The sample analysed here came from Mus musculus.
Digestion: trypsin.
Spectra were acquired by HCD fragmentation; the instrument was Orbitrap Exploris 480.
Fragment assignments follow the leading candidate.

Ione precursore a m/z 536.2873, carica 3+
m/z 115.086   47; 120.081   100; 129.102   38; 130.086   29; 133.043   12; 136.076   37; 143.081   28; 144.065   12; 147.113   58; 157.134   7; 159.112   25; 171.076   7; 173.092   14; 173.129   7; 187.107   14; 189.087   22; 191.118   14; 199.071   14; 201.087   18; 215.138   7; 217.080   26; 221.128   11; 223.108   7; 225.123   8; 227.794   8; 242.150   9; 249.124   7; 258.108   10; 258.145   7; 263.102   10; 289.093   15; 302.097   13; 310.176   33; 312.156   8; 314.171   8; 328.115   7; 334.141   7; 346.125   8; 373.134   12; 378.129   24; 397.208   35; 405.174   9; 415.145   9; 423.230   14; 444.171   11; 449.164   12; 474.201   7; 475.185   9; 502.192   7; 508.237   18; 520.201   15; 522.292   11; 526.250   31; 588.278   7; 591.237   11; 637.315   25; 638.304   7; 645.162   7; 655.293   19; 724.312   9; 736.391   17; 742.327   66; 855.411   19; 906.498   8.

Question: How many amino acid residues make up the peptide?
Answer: 14 amino acid residues.

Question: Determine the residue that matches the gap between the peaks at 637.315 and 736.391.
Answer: A difference of 99.076 is observed; it matches valine (V), residue mass 99.068.

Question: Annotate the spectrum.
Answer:
mz,ion
120.081,imm. F
147.113,y1
129.102,y1-H2O
130.086,y1-NH3
637.315,y5
159.112,a2
736.391,y6
187.107,b2
423.230,y3
133.043,imm. C(cam)
522.292,y4
314.171,internal-VDV
906.498,y8
588.278,b5
258.145,y2-H2O

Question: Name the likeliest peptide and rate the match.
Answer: {"SVLQC(cam)LGIVDVFEK": 0.99}

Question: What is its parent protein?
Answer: R86 (Serpinb9b, Q9DAV6), residues 282 to 295.